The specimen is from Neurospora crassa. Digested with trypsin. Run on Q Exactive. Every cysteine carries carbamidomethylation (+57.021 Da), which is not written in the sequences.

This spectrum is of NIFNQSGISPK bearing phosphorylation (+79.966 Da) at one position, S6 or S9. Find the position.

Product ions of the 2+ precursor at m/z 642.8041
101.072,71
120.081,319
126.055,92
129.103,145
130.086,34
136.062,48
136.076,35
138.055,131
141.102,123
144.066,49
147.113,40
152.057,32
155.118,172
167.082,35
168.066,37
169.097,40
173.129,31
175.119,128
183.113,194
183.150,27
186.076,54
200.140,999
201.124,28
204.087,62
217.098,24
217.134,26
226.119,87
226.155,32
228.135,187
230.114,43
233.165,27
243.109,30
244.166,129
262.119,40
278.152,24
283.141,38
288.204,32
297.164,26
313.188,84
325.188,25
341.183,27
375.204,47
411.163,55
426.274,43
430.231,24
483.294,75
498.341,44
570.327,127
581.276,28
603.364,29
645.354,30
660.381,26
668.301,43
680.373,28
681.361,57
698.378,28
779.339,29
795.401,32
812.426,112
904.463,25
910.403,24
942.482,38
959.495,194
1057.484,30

Putting the modification on S9 matches y3 at 411.163 and y5 at 581.276; putting it on S6 does not. The modification is on S9: NIFNQSGIS(+79.97)PK.

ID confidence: 99%
Marked peaks:
200.140: a2
120.081: imm F
959.495: y9-H3PO4
228.135: b2
129.103: y1-H2O
244.166: y2
570.327: y6-H3PO4
812.426: y8-H3PO4
313.188: y3-H3PO4
483.294: y5-H3PO4
101.072: imm Q
411.163: y3
375.204: b3
426.274: y4-H3PO4
668.301: y6
147.113: y1
262.119: internal-FN
130.086: y1-NH3
226.155: y2-H2O
243.109: internal-NQ
1057.484: y9
779.339: y7-NH3
698.378: y7-H3PO4
581.276: y5
910.403: y8